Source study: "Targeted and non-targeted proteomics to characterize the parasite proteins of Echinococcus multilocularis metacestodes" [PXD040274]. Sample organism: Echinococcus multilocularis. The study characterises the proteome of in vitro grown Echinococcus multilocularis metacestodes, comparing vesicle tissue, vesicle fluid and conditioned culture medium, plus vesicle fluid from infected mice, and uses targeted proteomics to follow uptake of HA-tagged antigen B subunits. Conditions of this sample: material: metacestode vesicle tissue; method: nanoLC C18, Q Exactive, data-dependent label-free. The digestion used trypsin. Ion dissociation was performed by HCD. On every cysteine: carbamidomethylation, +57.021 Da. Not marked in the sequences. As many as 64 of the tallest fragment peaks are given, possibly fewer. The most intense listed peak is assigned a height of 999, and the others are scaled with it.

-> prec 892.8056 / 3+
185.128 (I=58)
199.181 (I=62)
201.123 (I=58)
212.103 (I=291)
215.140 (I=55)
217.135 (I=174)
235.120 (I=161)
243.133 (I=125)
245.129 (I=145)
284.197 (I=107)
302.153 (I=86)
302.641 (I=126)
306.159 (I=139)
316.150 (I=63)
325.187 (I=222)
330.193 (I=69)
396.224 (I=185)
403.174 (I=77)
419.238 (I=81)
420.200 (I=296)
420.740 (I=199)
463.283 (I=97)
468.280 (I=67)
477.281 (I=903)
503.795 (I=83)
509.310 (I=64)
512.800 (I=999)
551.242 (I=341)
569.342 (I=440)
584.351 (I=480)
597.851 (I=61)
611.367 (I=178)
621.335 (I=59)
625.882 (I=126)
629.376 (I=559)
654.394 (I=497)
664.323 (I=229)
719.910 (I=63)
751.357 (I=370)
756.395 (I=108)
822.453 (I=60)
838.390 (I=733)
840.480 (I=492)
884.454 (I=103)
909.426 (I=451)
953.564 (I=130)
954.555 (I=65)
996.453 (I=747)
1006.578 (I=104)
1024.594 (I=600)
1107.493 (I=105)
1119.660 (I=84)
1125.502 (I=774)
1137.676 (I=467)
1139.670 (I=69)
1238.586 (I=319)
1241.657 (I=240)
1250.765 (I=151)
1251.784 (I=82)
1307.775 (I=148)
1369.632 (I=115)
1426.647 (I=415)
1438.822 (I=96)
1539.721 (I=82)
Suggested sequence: HPIAPIPNLALIGMIESASSLMNMR (99%)
Elemental formula: C117H198N32O33S3
Theoretical neutral mass: 2675.3961 Da
Precursor mass error: -0.4 ppm
Cleavages seen: 19 of 24
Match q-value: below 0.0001
Protein match: Citrate lyase subunit beta protein (A0A068Y3V7)
Species: Echinococcus multilocularis
Assignments:
  185.128 int(IA)
  201.123 int(SL)
  212.103 int(PN)
  215.140 int(IE-CO)
  235.120 b2
  243.133 int(IE)
  284.197 int(LIG)
  302.153 int(IGM)
  306.159 y2
  325.187 int(IPN)
  330.193 b3-H2O
  396.224 int(PNLA)
  403.174 y3-NH3
  419.238 b4
  420.200 y3
  420.740 b8(2+)
  468.280 b9-H2O(2+)
  477.281 b9(2+)
  503.795 b10-H2O(2+)
  509.310 int(PNLAL)
  512.800 b10(2+)
  551.242 y4
  569.342 b11(2+)
  611.367 b6-H2O
  625.882 b12(2+)
  629.376 b6
  654.394 b13(2+)
  664.323 y5
  719.910 b14(2+)
  751.357 y6
  822.453 b8-H2O
  838.390 y7
  840.480 b8
  909.426 y8
  953.564 b9
  996.453 y9
  1006.578 b10-H2O
  1024.594 b10
  1107.493 y10-H2O
  1119.660 b11-H2O
  1125.502 y10
  1137.676 b11
  1238.586 y11
  1250.765 b12
  1307.775 b13
  1369.632 y12
  1426.647 y13
  1438.822 b14
  1539.721 y14